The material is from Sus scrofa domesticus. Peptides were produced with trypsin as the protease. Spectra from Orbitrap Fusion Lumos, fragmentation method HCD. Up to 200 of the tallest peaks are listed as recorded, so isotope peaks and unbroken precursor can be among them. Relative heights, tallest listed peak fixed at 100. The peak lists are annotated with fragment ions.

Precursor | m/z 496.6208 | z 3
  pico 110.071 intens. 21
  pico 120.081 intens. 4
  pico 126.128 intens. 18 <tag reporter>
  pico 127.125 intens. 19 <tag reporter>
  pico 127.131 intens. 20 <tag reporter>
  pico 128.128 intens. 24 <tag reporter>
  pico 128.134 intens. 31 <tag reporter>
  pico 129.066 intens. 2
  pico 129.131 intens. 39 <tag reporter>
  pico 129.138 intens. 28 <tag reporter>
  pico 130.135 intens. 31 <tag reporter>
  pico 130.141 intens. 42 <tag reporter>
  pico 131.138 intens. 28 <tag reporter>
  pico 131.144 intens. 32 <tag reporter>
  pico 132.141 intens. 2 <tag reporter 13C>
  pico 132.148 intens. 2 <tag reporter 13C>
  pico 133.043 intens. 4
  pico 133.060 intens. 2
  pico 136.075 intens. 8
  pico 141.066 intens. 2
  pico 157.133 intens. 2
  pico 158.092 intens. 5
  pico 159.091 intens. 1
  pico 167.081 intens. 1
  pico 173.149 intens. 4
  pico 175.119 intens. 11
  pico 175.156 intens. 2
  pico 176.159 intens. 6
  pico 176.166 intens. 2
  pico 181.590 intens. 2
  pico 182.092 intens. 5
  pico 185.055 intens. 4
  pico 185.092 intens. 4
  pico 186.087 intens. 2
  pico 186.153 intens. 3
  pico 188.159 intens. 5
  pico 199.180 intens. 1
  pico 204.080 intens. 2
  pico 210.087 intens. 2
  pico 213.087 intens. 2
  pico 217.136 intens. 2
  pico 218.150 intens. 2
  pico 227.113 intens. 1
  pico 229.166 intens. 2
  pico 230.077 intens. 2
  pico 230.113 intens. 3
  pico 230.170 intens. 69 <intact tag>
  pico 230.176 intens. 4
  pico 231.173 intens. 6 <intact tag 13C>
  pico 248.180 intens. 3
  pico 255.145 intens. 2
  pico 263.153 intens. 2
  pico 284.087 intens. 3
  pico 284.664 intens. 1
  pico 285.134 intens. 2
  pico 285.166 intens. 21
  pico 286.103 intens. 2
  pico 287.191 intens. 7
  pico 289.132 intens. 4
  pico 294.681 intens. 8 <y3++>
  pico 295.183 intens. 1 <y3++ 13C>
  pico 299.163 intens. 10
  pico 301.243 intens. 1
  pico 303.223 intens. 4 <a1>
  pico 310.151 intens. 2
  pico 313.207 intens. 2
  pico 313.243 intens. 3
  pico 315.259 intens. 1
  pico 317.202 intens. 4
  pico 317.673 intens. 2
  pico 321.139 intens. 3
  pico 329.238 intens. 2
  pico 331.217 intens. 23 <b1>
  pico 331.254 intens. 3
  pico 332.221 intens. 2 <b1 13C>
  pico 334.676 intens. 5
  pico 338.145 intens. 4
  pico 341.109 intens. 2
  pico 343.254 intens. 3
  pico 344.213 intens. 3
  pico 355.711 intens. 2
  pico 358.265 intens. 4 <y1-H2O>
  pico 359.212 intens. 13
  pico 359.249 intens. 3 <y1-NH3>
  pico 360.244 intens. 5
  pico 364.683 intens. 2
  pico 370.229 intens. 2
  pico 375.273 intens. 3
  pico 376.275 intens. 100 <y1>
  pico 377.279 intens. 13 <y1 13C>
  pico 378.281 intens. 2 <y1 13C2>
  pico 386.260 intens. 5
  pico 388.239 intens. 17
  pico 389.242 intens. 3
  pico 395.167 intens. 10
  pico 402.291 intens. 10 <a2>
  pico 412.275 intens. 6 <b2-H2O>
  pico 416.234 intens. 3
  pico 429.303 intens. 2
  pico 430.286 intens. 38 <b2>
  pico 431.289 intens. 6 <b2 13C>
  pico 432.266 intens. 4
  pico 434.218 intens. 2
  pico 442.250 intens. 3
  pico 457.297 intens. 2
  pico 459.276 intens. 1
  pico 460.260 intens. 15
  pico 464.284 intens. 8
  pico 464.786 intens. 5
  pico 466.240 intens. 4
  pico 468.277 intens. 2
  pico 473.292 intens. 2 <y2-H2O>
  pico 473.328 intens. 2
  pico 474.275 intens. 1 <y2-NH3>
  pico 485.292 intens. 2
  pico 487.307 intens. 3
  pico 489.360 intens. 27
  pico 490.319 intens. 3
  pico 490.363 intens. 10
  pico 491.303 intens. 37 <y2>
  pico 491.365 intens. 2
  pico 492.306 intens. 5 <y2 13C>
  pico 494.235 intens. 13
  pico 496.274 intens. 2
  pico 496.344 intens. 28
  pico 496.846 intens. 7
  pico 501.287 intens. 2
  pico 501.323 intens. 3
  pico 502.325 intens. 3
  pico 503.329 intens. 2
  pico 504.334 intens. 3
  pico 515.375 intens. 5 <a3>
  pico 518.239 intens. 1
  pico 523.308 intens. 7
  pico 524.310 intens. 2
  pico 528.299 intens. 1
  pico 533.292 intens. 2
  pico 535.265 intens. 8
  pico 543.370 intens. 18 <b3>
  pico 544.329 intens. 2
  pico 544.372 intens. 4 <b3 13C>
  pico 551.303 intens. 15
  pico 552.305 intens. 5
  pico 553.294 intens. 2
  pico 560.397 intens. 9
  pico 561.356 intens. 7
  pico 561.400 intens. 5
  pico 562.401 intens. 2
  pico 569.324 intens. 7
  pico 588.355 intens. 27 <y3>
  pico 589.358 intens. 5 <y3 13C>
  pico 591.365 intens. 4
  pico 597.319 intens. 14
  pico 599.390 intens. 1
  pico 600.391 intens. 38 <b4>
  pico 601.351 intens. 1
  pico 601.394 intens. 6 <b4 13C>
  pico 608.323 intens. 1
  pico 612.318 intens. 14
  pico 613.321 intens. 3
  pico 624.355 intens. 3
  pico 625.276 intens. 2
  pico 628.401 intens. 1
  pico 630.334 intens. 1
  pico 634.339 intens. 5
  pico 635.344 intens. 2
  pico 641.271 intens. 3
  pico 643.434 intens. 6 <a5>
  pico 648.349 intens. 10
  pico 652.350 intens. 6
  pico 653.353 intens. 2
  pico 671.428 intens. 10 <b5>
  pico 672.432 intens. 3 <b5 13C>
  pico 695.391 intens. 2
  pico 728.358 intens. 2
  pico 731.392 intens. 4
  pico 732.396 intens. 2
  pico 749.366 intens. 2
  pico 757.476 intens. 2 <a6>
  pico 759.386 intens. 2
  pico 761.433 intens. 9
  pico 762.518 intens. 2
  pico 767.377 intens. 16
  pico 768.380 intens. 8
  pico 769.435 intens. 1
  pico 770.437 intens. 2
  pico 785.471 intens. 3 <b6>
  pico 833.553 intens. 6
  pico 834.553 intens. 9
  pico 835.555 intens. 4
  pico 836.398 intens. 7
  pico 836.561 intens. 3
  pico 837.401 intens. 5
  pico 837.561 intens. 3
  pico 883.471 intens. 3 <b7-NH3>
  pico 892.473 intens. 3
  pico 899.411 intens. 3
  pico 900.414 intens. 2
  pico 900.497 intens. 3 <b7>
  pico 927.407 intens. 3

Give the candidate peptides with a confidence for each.
[+229.1629]-TVLGANDPDK[+229.1629] - firm, 99%
Likely co-fragmented peptide: [+229.1629]-ETHMLITQMR, 3+, precursor 496.93. Ions: 175.119 = y1; 434.218 = y3; 460.260 = b2; 535.265 = y4; 597.319 = b3; 648.349 = y5; 728.358 = b4; 761.433 = y6; 892.473 = y7